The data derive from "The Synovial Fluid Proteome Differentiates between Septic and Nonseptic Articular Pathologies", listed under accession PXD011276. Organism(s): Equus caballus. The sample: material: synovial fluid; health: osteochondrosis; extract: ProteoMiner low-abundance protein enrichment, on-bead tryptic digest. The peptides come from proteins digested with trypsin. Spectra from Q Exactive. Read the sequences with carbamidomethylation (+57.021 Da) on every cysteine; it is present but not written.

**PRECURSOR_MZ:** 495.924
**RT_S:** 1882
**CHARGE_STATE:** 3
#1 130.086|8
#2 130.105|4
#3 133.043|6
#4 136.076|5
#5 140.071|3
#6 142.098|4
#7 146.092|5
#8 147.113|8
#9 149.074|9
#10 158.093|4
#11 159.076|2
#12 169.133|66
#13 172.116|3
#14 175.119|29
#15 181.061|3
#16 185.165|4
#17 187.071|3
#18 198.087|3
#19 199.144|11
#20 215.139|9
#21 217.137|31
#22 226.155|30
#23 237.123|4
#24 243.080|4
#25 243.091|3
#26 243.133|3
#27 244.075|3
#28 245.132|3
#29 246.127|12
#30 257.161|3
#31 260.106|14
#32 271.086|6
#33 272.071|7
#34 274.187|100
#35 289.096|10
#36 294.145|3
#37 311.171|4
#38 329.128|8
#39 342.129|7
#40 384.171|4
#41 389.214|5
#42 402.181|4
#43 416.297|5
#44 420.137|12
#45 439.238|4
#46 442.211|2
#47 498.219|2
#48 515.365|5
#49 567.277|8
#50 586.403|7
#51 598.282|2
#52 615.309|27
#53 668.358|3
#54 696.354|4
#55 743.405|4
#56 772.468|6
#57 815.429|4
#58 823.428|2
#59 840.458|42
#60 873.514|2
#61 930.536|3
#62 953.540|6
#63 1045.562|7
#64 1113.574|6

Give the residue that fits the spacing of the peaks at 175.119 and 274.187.
The separation is 99.068, consistent with valine (V) at residue mass 99.068.

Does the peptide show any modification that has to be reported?
Modifications to report: none.

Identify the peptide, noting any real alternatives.
IMQCLPKPEDVR [99%]

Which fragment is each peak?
{"133.043": "Imm-C(cam)", "158.093": "y1-NH3", "175.119": "y1", "217.137": "a2", "226.155": "internal PK", "245.132": "b2", "257.161": "y2-NH3", "260.106": "internal MQ", "274.187": "y2", "289.096": "internal QC", "342.129": "internal PED", "389.214": "y3", "402.181": "internal QCL", "420.137": "internal MQC", "567.277": "internal PKPED", "598.282": "y5-NH3", "615.309": "y5", "743.405": "y6", "823.428": "y7-NH3", "840.458": "y7", "953.540": "y8", "1113.574": "y9"}
Apparently also in the isolation window: VVIEDGTGEAVLKR (3+, m/z 495.95): b2 199.144, y3 416.297, y4 515.365, y5 586.403, y7 772.468, y8 873.514, y9 930.536, y10 1045.562